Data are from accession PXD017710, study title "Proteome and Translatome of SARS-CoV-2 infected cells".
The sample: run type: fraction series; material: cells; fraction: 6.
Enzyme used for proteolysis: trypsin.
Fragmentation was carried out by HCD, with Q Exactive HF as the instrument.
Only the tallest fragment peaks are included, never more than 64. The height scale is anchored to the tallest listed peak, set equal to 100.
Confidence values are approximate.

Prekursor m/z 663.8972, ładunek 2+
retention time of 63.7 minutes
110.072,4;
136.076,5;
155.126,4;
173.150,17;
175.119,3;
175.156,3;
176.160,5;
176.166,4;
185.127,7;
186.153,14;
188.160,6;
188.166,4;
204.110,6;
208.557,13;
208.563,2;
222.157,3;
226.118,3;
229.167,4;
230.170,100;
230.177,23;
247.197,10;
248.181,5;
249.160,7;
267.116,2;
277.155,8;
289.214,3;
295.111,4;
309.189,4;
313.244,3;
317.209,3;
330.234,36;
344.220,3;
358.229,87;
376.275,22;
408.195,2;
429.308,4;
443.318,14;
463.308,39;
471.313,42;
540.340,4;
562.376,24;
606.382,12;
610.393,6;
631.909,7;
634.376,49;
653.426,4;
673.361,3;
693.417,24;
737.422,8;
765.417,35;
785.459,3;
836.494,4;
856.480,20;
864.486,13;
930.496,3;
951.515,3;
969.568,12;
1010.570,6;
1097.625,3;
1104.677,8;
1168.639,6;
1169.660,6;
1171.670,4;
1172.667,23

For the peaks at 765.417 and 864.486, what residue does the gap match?
The distance between the peaks is 99.069, which fits the residue mass of valine (V), 99.068.

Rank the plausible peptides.
(+229.16)-QLYMVSK(+229.16), 99%

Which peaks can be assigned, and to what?
mz,ion
230.17,cleaved tag
358.23,b1
634.38,b3
471.31,b2
463.31,y2
330.23,a1
765.42,b4
562.38,y3
693.42,y4
376.28,y1
856.48,y5
443.32,a2
864.49,b5
969.57,y6
606.38,a3
277.16,int. LY
737.42,a4
249.16,int. LY-CO
136.08,Y immonium
836.49,a5
295.11,int. YM
951.52,b6
267.12,int. YM-CO
408.20,int. LYM

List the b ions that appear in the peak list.
b1, b2, b3, b4, b5 and b6.